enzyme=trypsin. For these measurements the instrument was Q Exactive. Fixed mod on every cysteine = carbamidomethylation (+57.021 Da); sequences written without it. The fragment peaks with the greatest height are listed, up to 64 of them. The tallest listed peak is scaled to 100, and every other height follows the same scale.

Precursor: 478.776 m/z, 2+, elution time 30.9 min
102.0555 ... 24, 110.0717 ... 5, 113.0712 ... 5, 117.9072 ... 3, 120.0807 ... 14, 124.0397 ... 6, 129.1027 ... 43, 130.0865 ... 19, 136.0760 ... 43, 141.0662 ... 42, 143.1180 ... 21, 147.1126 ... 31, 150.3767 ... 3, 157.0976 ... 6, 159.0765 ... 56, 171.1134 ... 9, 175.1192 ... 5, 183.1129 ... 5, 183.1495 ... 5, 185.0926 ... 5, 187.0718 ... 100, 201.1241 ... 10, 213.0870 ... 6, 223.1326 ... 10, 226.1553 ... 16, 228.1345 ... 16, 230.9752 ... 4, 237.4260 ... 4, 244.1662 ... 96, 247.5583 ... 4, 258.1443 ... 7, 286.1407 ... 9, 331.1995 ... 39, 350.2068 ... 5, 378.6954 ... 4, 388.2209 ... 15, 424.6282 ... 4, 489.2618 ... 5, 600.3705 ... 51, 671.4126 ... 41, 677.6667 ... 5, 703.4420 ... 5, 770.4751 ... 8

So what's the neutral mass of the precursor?
It comes to 955.537 Da, via (m/z − 1.00728) × 2.

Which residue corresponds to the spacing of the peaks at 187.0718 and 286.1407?
Observed 99.0689, residue mass 99.0684, matched to valine (V).

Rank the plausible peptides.
GEVAGVLSPK
ID confidence: 99%

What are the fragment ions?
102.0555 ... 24 E immonium, 110.0717 ... 5 none, 113.0712 ... 5 none, 117.9072 ... 3 none, 120.0807 ... 14 none, 124.0397 ... 6 none, 129.1027 ... 43 y1-H2O, 130.0865 ... 19 y1-NH3, 136.0760 ... 43 none, 141.0662 ... 42 none, 143.1180 ... 21 internal VA-CO, 147.1126 ... 31 y1, 150.3767 ... 3 none, 157.0976 ... 6 internal GV, 159.0765 ... 56 a2, 171.1134 ... 9 internal VA, 175.1192 ... 5 none, 183.1129 ... 5 internal LS-H2O, 183.1495 ... 5 none, 185.0926 ... 5 internal SP, 187.0718 ... 100 b2, 201.1241 ... 10 internal LS, 213.0870 ... 6 none, 223.1326 ... 10 none, 226.1553 ... 16 y2-H2O, 228.1345 ... 16 internal VAG, 230.9752 ... 4 none, 237.4260 ... 4 none, 244.1662 ... 96 y2, 247.5583 ... 4 none, 258.1443 ... 7 a3, 286.1407 ... 9 b3, 331.1995 ... 39 y3, 350.2068 ... 5 none, 378.6954 ... 4 none, 388.2209 ... 15 none, 424.6282 ... 4 none, 489.2618 ... 5 none, 600.3705 ... 51 y6, 671.4126 ... 41 y7, 677.6667 ... 5 none, 703.4420 ... 5 none, 770.4751 ... 8 y8

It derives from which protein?
Monosaccharide-transporting ATPase (TPE_2480, S5ZQL0, Treponema pedis), residues 514 to 523.

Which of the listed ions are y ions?
y1, y2, y3, y6, y7 and y8.

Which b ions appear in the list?
b2 and b3.

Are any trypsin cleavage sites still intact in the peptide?
No site was missed.